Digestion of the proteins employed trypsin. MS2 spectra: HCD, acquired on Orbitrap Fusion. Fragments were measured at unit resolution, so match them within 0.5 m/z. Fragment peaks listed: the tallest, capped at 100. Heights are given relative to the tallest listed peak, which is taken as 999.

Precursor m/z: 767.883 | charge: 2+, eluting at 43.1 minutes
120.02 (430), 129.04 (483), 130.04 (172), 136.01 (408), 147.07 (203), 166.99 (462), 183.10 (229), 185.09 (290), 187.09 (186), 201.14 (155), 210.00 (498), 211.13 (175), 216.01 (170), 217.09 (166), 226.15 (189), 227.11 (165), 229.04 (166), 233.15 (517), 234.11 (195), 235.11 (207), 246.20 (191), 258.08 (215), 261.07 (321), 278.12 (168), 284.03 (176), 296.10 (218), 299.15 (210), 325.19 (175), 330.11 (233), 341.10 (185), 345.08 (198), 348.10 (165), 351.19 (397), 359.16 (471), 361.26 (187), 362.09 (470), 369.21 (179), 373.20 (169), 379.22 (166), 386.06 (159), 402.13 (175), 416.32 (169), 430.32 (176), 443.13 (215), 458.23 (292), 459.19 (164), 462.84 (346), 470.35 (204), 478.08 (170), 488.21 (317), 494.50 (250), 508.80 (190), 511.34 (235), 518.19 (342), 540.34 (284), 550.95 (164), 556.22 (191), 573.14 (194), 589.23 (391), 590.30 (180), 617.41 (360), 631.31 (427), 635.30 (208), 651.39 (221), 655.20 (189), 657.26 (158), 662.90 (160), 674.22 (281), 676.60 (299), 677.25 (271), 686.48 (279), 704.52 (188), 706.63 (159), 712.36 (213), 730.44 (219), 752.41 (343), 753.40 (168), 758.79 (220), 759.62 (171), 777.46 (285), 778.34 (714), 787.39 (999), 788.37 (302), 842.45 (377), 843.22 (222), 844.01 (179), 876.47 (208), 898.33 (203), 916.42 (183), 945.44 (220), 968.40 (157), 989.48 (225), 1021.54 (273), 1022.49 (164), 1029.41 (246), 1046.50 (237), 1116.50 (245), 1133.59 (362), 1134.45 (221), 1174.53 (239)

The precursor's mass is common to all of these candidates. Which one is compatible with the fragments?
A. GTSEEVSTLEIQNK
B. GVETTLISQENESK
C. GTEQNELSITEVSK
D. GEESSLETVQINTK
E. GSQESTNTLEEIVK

Option E, GSQESTNTLEEIVK. Tally of matched b and y ions: 4 for A, 3 for B, 5 for C, 4 for D and 13 for E.

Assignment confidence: 0.99
Marked peaks: 129.04 y1-H2O, 147.07 y1, 246.20 y2, 359.16 y3, 402.13 b4, 416.32 y7 2+, 488.21 y4, 573.14 b6-NH3, 617.41 y5, 712.36 y6-H2O, 730.44 y6, 758.79 prec-H2O 2+, 945.44 y8, 1029.41 b10-H2O or y9-NH3, 1046.50 y9, 1133.59 y10, 1134.45 y10 isotope